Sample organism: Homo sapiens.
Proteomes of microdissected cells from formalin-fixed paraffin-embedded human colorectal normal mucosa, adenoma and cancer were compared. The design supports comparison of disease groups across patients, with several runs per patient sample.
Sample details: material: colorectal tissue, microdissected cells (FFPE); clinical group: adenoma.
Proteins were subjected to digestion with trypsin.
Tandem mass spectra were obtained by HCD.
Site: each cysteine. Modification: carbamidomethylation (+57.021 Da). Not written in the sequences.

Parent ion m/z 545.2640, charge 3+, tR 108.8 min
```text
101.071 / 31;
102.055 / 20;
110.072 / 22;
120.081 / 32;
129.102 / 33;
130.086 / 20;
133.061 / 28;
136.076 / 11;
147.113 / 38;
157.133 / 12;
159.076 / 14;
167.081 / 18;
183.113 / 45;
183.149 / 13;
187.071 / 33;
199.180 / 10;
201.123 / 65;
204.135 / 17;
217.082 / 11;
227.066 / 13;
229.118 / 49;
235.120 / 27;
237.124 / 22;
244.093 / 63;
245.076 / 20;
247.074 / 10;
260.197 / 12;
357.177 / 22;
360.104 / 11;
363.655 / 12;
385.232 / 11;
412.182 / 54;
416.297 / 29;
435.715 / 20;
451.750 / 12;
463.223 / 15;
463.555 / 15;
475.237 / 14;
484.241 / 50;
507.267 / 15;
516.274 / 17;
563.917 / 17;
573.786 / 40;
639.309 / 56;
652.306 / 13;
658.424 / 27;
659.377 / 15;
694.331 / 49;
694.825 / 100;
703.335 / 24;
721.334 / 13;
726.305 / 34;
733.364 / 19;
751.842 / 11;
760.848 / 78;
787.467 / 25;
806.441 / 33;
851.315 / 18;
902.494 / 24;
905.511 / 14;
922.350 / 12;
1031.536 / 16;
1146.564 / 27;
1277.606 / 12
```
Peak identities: 147.113 is y1, 260.197 is y2, 416.297 is y3, 658.424 is y5, 787.467 is y6, 902.494 is y7, 451.750 is y7 2+, 1031.536 is y8, 516.274 is y8 2+, 1146.564 is y9, 573.786 is y9 2+, 1277.606 is y10, 639.309 is y10 2+, 703.335 is y11 2+, 760.848 is y12 2+, 229.118 is b2, 357.177 is b3, 129.102 is y1-H2O, 130.086 is y1-NH3, 385.232 is y6-H2O 2+, 507.267 is y8-H2O 2+, 694.331 is y11-H2O 2+, 694.825 is y11-NH3 2+, 751.842 is y12-H2O 2+, 201.123 is a2, 217.082 is internal DE-CO, 227.066 is internal DE-H2O, 244.093 is internal DQ, 245.076 is internal DE, 247.074 is internal MD, 360.104 is internal DED, 101.071 is immonium Q, 102.055 is immonium E
Peptide call: LDQMDEDELERLK
Certainty: secure
Molecular formula: C67H112N18O27S; Monoisotopic mass: 1632.7665 Da; Cleavages seen: 11 of 12; Protein match: Thioredoxin domain-containing protein 9 (TXNDC9, O14530); Residues: 36-48; Species: Homo sapiens; Residues whose order the peaks leave open: L9-E10